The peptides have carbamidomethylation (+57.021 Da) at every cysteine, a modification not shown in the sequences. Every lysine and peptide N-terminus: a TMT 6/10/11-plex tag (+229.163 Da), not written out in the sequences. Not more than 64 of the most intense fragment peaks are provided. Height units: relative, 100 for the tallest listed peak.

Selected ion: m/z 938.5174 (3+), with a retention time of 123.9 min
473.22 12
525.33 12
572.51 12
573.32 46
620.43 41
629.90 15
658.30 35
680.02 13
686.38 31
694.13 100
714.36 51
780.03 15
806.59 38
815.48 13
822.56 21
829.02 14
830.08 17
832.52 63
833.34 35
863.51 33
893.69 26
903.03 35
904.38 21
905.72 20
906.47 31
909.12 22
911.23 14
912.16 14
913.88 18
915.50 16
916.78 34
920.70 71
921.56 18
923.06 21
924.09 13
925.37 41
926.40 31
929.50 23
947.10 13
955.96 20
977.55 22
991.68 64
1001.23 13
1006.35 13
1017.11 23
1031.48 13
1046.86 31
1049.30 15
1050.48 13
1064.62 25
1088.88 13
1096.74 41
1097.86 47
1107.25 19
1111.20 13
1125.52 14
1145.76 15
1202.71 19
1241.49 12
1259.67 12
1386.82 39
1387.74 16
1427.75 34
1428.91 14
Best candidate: TELLPHPGALGAPGAGGGGAAPDFPK
Probability: 0.99
Theoretical neutral mass: 2812.5278 Da | Taxon: Homo sapiens | Stretches of unproven order: T1-L3, P5-L10, P13-A15, P22-D23, P25-K26
Peak identities: b12++ 694.13 | b19++ 920.70 | b21++ 991.68 | y5 832.52 | y14++ 714.36 | b23++ 1097.86 | b3 573.32 | y3 620.43 | b12 1386.82 | b15++ 806.59 | b11++ 658.30 | y5 isotope 833.34 | y14 1427.75 | b17++ 863.51 | b4 686.38 | y22++ 1064.62 | b20++ 955.96 | y11 1202.71 | b12 isotope 1387.74 | b9 or y10 1145.76 | b10++ 629.90 | y14 isotope 1428.91 | b20-H2O++ 947.10 | y5-NH3 815.48 | y2 473.22

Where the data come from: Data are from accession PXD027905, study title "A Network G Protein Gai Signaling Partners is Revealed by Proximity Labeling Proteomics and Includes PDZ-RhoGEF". In terms of species, the sample is from Homo sapiens. The protein sample was treated with trypsin for digestion. Instrument and fragmentation method: Orbitrap Fusion, CID. Fragment masses are of low resolution, good to about 0.5 m/z.